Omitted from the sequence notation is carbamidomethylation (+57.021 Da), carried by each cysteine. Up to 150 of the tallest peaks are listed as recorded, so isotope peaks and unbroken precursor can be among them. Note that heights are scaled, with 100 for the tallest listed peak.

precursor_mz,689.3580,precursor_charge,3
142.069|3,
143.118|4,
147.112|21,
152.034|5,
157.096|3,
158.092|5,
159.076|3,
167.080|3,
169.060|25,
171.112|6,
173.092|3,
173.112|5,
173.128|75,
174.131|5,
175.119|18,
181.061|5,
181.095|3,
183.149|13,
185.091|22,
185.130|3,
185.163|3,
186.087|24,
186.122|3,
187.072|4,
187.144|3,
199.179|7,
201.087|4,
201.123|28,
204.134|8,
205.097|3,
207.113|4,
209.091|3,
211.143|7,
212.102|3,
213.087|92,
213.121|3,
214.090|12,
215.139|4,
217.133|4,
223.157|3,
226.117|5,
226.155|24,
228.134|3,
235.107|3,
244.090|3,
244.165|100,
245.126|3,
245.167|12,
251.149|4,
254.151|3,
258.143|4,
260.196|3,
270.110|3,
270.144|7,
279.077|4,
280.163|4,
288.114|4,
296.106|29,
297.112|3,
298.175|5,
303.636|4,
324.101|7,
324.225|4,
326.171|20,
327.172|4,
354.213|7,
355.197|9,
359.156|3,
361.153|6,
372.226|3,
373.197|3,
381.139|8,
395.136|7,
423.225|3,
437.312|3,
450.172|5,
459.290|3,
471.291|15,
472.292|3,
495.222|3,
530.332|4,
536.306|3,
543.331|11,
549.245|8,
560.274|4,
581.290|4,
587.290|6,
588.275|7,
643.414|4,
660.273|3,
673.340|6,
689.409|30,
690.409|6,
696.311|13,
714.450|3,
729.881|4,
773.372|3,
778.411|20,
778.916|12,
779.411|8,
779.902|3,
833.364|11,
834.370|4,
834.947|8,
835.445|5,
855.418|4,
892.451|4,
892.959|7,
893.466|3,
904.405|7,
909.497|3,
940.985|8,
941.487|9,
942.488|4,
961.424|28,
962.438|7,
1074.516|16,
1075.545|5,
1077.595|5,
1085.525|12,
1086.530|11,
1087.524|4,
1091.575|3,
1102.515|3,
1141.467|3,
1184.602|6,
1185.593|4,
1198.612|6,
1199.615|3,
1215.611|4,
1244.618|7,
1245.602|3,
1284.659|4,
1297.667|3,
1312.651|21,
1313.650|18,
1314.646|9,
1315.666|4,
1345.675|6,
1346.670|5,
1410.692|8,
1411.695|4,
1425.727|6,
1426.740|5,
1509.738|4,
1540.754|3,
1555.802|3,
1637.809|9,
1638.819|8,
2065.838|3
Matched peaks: none
Top candidate: unknown
Measured neutral mass: 2065.052 Da

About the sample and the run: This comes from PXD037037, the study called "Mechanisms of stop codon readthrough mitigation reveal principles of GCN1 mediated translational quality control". The study's record names Caenorhabditis elegans and Homo sapiens. Enzymatic digestion was performed using trypsin. Recorded with HCD fragmentation (instrument: Q Exactive HF).